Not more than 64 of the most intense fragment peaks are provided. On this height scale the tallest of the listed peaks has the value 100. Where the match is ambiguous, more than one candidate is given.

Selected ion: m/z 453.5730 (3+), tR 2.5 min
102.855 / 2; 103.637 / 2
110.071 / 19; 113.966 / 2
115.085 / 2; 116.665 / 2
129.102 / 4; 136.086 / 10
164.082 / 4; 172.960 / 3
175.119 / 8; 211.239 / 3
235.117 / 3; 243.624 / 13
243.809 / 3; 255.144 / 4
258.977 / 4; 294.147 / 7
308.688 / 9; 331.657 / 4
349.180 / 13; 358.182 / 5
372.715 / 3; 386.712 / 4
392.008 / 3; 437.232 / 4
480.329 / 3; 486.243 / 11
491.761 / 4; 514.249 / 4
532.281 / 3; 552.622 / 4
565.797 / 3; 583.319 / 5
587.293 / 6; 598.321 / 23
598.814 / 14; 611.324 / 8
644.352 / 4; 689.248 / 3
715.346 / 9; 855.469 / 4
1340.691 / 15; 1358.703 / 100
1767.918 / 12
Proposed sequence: TQILQTSTHSSR, probable
PTMs: none
Calculated monoisotopic mass: 1357.6950 Da
Explained intensity: 49%
Cleavages seen: 4 of 11
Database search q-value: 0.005
Stretches of unproven order: T1-S7
Peak labels: 110.07 [imm(H)] | 175.12 [y1] | 243.62 [y4++] | 294.15 [y5++] | 349.18 [y3] | 486.24 [y4] | 587.29 [y5] | 855.47 [b8-H2O] | 1358.70 [precursor]

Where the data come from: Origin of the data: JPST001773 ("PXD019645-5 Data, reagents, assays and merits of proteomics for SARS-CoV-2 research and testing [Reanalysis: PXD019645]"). Digestion of the proteins employed trypsin. The peptides were measured on Orbitrap Fusion Lumos.